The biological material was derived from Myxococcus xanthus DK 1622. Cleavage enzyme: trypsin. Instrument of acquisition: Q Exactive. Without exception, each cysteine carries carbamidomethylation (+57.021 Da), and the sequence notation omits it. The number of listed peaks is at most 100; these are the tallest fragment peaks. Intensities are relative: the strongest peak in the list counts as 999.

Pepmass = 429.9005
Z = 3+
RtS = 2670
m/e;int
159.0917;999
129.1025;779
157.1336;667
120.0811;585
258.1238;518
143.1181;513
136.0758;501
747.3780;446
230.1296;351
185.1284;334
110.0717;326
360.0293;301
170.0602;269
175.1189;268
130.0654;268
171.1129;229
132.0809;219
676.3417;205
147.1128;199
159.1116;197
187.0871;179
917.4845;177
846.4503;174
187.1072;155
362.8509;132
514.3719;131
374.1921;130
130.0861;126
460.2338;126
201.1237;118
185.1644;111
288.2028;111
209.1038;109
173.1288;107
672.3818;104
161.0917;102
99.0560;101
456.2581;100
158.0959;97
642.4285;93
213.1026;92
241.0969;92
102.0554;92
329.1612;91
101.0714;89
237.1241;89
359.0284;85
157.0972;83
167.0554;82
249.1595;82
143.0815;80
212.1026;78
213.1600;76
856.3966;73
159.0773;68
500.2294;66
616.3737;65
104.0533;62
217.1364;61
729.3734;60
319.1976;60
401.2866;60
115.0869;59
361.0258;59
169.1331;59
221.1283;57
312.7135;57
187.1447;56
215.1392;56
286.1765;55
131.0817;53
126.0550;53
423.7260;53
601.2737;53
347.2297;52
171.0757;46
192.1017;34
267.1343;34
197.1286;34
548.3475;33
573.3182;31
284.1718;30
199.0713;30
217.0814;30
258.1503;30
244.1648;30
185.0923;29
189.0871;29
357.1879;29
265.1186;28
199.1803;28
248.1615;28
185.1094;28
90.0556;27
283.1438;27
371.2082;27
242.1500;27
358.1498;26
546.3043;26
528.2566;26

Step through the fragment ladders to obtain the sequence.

The precursor ion at m/z 429.9005 carries charge 3+, so its neutral mass is 1286.680 Da.

Reading the y ions from the C-terminus, with water plus a proton (19.018) as the start:
y1 147.1128: +128.0950 = K
y2 248.1615: +101.0487 = T
y3 319.1976: +71.0361 = A
y4 456.2581: +137.0605 = H
y6 676.3417: +220.0836 = a gap that could be G + Y
y7 747.3780: +71.0363 = A
y8 846.4503: +99.0723 = V
y9 917.4845: +71.0342 = A
Mass difference, last y ion to MH+: 370.20 = an unresolved gap

b ladder, read from the N-terminal end, beginning with a proton (1.007):
b2 185.1284: +184.1211 = a gap that could be A + L/I
b3 371.2082: +186.0798 = W

These singly charged ions give only part of the sequence: [gap 184.1211]WAVA[gap 220.0836]HATK.

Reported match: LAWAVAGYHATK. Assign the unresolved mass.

184.1211 = LA (calculated 184.121)
220.0836 = GY (calculated 220.085)
The whole peptide comes to 1286.677 Da, against 1286.680 measured.

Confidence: 0.99
Marked peaks:
| m/z | ion |
|---|---|
| 147.11 | y1 |
| 248.16 | y2 |
| 319.20 | y3 |
| 456.26 | y4 |
| 676.34 | y6 |
| 747.38 | y7 |
| 374.19 | y7 2+ |
| 846.45 | y8 |
| 423.73 | y8 2+ |
| 917.48 | y9 |
| 185.13 | b2 |
| 371.21 | b3 |
| 129.10 | y1-H2O |
| 130.09 | y1-NH3 |
| 729.37 | y7-H2O |
| 157.13 | a2 |
| 242.15 | int(AVA) |
| 329.16 | int(AWA) |
| 358.15 | int(GYH) |
| 110.07 | immonium H |
| 136.08 | immonium Y |
| 159.09 | immonium W |
Likely also present: SVVIPGMR, 2+, precursor 429.75. Ions: y1 175.12, b2 187.11, b3 286.18, y4 460.23, y5 573.32, y6 672.38